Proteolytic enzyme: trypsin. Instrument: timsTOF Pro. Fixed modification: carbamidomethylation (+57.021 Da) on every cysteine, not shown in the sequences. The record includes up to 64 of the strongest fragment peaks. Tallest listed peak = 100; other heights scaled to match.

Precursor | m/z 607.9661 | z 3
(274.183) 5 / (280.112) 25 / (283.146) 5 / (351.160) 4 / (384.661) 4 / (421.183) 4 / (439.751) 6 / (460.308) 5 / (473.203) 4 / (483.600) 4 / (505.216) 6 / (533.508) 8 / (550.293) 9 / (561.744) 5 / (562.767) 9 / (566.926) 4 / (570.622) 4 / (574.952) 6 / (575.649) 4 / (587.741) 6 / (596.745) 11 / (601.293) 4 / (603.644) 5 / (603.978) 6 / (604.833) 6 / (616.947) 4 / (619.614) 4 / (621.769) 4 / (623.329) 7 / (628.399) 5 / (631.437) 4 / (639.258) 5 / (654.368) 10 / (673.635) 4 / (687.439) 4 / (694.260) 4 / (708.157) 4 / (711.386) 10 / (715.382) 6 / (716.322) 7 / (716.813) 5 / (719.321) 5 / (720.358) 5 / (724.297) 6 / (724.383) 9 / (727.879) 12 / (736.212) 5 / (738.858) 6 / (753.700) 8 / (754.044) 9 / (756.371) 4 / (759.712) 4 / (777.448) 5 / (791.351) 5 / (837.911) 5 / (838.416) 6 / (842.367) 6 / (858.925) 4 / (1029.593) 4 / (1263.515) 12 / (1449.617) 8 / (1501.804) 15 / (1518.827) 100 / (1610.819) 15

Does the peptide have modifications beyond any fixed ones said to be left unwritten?
Yes, it carries oxidation on M11.

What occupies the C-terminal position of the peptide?
Lysine, symbol K.

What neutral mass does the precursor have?
Taking the proton mass 1.00728 off the m/z and then multiplying by 3 gives 1820.876 Da.

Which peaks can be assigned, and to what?
ion	m/z
y16-CH4SO	1610.819
y14²⁺	727.879
b12	1263.515
b11²⁺	596.745
y15-CH4SO²⁺	724.383
b14	1449.617
b4	505.216
y16²⁺ M+1	838.416
y8²⁺	439.751
b11-H2O²⁺	587.741
y7	777.448
y16²⁺	837.911
a2	283.146
y4	460.308
y15²⁺	756.371
b7-H2O²⁺	384.661
y11-CH4SO	1029.593

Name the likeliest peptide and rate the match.
FYGHSHGGTTM(ox)AVSLLK (high)

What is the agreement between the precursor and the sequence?
-6.3 ppm, based on a calculated m/z of 607.9699.

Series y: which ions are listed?
y4, y7, y8, y14, y15 and y16.